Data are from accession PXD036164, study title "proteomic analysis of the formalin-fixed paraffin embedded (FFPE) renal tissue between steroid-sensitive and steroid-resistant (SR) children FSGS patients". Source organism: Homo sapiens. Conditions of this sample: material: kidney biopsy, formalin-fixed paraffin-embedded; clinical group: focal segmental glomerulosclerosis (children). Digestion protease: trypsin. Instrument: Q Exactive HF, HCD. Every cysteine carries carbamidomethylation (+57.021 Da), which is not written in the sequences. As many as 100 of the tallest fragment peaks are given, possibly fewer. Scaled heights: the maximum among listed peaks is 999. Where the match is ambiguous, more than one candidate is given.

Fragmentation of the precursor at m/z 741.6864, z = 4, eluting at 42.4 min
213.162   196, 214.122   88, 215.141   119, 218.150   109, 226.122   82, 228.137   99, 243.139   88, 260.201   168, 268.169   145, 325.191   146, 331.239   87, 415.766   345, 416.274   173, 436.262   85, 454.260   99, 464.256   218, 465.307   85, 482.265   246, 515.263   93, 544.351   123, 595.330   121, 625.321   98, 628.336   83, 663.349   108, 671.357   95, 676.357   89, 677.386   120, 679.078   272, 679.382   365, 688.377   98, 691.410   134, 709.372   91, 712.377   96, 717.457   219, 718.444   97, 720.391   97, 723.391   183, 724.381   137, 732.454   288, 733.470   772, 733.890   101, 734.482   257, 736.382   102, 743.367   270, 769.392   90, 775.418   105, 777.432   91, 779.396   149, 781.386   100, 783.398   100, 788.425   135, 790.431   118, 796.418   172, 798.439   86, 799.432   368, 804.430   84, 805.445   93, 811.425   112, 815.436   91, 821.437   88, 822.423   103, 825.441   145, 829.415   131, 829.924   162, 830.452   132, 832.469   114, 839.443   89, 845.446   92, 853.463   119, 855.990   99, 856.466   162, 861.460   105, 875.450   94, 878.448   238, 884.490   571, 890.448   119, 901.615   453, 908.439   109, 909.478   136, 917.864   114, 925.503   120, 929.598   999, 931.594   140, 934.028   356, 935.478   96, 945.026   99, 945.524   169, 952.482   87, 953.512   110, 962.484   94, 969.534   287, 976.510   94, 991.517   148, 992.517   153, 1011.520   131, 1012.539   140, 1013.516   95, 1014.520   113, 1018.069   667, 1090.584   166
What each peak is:
b2 213.162
y2 218.150
internal-AVG 228.137
internal-VPA 268.169
internal-PAVG 325.191
y3 331.239
b8++ 415.766
b9++ 465.307
y6-NH3 671.357
y6 688.377
y12++ 720.391
b7 733.470
y14-H2O++ 790.431
y14++ 799.432
y7 825.441
y15++ 855.990
y16++ 884.490
y26+++ 917.864
y17-NH3++ 925.503
b9 929.598
y17++ 934.028
y8-H2O 935.478
y8 953.512
y18++ 969.534
y19++ 1018.069
y9 1090.584
Likeliest peptide: LVGRPPLPVPAVGIGTVHLHQHEDILAK [99%]
Modifications: none; Elemental formula: C136H223N39O35; Calculated monoisotopic mass: 2962.6869 Da; Precursor error: +10.0 ppm; Matched intensity: 39%; Source protein: 2-oxoadipate dehydrogenase complex component E1 (DHTKD1, Q96HY7); Position in protein: 889-916; Protein's organism: Homo sapiens